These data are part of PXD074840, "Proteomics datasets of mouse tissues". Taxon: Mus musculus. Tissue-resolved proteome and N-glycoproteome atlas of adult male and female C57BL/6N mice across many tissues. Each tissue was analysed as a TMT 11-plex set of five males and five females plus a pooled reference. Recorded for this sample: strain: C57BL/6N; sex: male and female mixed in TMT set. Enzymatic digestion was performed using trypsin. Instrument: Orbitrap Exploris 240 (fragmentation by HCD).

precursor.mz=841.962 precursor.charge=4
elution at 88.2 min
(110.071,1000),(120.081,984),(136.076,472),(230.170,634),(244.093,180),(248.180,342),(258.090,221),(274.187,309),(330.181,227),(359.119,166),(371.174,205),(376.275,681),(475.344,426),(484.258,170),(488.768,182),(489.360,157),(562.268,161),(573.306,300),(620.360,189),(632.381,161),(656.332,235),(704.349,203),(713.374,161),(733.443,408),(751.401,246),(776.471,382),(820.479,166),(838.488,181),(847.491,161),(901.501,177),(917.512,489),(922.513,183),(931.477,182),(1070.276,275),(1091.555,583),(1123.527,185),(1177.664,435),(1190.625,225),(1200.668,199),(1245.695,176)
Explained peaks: y1 at 376.275, y2 at 475.344, y5 at 776.471, y10 at 1245.695, b4 at 620.360, b5 at 733.443, b6 at 847.491, b8 at 1091.555, b9 at 1190.625, NED internal at 359.119, PC[Carbamidomethyl]I internal at 371.174, PC[Carbamidomethyl]IL internal at 484.258, imm(F) at 120.081, imm(Y) at 136.076, cleaved tag at 230.170
Likeliest peptide: [TMT6plex]-GLYGINEDVFLSVPC[Carbamidomethyl]ILGQNGISDVVK[TMT6plex] [90%]
Chemical formula: C146[13C]8H248N34[15N]2O45S | Calculated mass: 3363.8154 Da | Share of listed intensity explained: 47% | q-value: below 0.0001